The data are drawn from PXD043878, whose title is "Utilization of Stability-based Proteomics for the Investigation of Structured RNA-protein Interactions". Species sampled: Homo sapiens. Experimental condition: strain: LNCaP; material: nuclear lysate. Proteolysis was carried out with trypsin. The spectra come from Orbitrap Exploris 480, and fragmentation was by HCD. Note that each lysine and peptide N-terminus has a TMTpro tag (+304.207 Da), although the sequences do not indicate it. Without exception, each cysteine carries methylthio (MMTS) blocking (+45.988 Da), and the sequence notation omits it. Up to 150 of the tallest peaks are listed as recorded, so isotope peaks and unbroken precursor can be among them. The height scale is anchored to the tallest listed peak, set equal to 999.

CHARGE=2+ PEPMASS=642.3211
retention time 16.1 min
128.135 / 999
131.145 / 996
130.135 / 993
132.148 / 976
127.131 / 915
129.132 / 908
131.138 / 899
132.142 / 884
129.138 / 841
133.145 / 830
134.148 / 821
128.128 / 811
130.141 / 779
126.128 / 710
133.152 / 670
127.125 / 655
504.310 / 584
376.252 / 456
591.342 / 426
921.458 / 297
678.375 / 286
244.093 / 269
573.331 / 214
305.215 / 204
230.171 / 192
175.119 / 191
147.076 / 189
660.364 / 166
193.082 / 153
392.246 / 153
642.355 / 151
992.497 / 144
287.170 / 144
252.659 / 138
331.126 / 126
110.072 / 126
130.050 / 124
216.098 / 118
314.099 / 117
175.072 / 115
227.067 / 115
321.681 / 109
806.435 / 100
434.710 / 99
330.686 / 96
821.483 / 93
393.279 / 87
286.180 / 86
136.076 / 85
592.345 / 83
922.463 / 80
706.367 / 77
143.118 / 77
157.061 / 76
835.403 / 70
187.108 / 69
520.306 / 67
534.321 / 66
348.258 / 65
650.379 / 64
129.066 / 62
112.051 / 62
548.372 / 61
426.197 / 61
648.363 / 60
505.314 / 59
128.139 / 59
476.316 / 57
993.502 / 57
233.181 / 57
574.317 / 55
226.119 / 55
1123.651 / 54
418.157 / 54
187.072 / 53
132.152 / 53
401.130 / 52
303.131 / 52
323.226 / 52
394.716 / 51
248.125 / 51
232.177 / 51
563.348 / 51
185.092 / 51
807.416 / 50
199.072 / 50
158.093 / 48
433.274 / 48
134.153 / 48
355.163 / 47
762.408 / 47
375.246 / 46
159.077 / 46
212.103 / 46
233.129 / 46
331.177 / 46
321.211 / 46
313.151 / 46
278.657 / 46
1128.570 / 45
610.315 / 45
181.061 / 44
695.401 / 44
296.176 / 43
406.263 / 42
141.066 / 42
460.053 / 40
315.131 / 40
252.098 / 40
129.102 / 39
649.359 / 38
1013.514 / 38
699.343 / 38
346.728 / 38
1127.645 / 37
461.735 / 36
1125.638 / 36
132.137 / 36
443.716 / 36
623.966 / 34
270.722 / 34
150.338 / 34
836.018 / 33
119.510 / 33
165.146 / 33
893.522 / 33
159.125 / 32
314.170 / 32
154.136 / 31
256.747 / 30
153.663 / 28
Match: AQSSQDAVSS (very high)
Elemental formula: C45[13C]7H87N13[15N]2O22 | Share of listed intensity explained: 76% | Backbone bonds with an ion: 8 of 9 | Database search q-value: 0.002 | Source protein: Poly(U)-binding-splicing factor PUF60 (PUF60, Q9UHX1) | Measured neutral mass: 1282.628 Da | Residues the ladder does not order: none
Ions assigned: y2 (193.082), b1 (376.252), b2 (504.310), b3 (591.342), b4 (678.375), b5 (806.435), b6 (921.458), b7 (992.497), y2-H2O (175.072), b3-H2O (573.331), b3-NH3 (574.317), b4-H2O (660.364), a1 (348.258), a2 (476.316), a3 (563.348), a4 (650.379), int. QSS (303.131), int. QDA (315.131), int. SQD (331.126), int. SSQD (418.157), intact tag (305.215), reporter (126.128), reporter (127.125), reporter (127.131), reporter (128.128), reporter (128.135), reporter (128.139), reporter (129.132), reporter (129.138), reporter (130.135), reporter (130.141), reporter (131.138), reporter (131.145), reporter (132.137), reporter (132.142), reporter (132.148), reporter (132.152), reporter (133.145), reporter (133.152), reporter (134.148), reporter (134.153), b2 M+1 (505.314), b3 M+1 (592.345), b6 M+1 (922.463), b7 M+1 (993.502)